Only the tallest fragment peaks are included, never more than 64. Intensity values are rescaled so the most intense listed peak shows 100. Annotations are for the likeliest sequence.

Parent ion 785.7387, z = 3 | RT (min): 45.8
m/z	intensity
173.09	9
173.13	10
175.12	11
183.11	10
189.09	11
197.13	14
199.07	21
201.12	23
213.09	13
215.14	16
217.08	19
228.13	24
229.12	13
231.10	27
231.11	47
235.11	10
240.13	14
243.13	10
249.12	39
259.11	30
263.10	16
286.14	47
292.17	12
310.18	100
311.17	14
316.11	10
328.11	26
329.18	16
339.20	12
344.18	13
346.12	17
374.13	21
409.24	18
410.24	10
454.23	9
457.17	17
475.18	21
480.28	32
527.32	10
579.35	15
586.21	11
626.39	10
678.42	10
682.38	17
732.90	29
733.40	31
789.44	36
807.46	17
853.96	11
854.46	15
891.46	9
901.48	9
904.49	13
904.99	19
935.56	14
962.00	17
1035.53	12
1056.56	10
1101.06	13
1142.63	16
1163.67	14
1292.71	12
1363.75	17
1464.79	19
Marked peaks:
y2 +YK: 310.18
y3 +V: 409.24
y4 +A: 480.28
y5 +V: 579.35
y6 +V: 678.42
y7 +E: 807.46
y8 +K: 935.56
y10 +DL: 1163.67
y11 +E: 1292.71
y12 +A: 1363.75
y12++: 682.38
y13 +T: 1464.79
y13++: 732.90
y14++ +L: 789.44
y15++ +E: 853.96
y16++ +T: 904.49
y17++ +D: 962.00
y18++ +F: 1035.53
b3 +GVE: 286.14
y2-H2O: 292.17
int AED: 316.11
int DTE-H2O: 328.11
int TEL: 344.18
int DTE: 346.12
y13++ 13C: 733.40
y15++ 13C: 854.46
y16++ 13C: 904.99
Possible sequences:
1. GVEFDTELTAEDLKEVVAVYK	99%
Calculated mass: 2354.1893 Da
Observed mass: 2354.194 Da

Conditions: Peptides were generated by digestion with trypsin. Mass spectrometer: Q Exactive. Fragmentation method: HCD.